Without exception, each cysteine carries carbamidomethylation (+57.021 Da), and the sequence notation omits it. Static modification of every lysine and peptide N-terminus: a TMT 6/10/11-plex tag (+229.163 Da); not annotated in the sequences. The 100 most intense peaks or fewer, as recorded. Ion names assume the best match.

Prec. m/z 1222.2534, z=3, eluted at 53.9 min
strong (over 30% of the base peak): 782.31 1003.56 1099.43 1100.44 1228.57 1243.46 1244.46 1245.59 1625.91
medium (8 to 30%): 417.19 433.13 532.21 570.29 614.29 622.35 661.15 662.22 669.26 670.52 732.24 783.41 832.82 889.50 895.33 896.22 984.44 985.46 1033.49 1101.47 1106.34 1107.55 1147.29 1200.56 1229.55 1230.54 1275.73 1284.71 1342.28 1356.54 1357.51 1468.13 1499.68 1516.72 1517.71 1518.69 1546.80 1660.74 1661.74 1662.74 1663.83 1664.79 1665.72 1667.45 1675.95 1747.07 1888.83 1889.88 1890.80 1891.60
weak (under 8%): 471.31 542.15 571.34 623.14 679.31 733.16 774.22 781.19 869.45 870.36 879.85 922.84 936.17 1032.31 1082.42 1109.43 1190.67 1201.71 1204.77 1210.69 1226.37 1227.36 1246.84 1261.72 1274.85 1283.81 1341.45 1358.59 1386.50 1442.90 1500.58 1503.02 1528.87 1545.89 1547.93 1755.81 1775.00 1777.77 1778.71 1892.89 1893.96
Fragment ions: 417.19 (y3), 532.21 (y4), 661.15 (y5), 732.24 (y6), 895.33 (y7), 1032.31 (y8), 1243.46 (y10), 622.35 (y10^2+), 1356.54 (y11), 1516.72 (y12), 1341.45 (y22^2+), 1625.91 (y28^2+), 471.31 (b3), 570.29 (b4), 669.26 (b5), 782.31 (b6), 869.45 (b7), 984.44 (b8), 1099.43 (b9), 1228.57 (b10), 1660.74 (b14), 1888.83 (b16), 1226.37 (y10-NH3), 1755.81 (b15-H2O), 1200.56 (a10), 1517.71 (a13), 571.34 (b4 M+1), 662.22 (y5 M+1), 733.16 (y6 M+1), 896.22 (y7 M+1), 1889.88 (b16 M+1)
Top hit: SPGVVISDDEPGYDLDLFCIPNHYAEDLER
Match probability: 99%
Modifications: only the fixed ones
Molecular formula: C159[13C]4H243N38[15N]O55S
Calculated monoisotopic mass: 3663.7242 Da
Intensity explained: 38%
Bond coverage: 20 of 29
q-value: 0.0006
Taxon: Homo sapiens
Order taken from the database: S1-P2, P11-D14, L15-D16, L17-F18, P21-N22, L28-R30

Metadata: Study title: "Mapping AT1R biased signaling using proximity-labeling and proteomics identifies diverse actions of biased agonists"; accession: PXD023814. Biological source: Homo sapiens. For digestion, trypsin was used. Fragmentation | CID. The fragment scans are low resolution (about ±0.5 m/z).